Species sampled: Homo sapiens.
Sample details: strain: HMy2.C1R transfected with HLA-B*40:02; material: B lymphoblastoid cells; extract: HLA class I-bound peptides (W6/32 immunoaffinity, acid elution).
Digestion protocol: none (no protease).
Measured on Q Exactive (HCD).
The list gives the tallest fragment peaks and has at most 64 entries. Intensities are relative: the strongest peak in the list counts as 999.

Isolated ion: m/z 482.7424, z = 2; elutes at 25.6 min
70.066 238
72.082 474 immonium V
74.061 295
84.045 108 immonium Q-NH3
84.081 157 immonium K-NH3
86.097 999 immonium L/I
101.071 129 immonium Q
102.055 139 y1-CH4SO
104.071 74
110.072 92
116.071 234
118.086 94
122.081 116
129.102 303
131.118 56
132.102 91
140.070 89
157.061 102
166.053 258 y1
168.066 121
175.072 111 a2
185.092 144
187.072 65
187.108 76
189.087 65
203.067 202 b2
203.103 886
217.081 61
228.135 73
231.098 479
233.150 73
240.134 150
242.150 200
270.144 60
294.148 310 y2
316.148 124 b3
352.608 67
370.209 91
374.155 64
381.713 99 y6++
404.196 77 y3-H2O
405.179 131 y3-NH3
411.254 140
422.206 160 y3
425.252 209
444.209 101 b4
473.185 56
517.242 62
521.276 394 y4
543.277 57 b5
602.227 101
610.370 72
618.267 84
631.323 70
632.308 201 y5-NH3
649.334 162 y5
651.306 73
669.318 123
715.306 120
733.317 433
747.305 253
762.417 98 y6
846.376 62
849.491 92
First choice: SDLQVQKM(ox), probability 0.99
Mods: oxidation on M8
Theoretical neutral mass: 963.4695 Da
Precursor mass error: +0.7 ppm
Explained intensity: 41%
Backbone bonds with an ion: 6 of 7
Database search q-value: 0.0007
Organism: Homo sapiens
Observed mass: 963.470 Da
Order not fixed by the main ion series: S1-D2